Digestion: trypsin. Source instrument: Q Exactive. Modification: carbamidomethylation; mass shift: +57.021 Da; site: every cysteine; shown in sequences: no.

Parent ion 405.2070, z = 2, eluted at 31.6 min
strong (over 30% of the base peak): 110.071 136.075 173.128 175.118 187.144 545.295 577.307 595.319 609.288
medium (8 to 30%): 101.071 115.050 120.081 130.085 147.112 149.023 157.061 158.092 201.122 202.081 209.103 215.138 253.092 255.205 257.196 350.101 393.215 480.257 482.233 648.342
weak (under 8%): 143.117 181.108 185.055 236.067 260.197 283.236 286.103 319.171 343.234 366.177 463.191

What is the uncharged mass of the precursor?
808.399 Da = 2 × (m/z − 1.00728).

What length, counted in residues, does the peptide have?
7 residues in total.

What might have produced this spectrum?
SISDM[+15.9949]LK
P(correct): 0.85
Competing matches: none close

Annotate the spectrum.
130.085 (y1-NH3+), 147.112 (y1+), 173.128 (a2+), 201.122 (b2+), 260.197 (y2+), 343.234 (y3-CH4SO+), 545.295 (y5-CH4SO+), 609.288 (y5+)

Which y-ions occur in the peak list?
y1, y2 and y5.

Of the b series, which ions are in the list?
b2.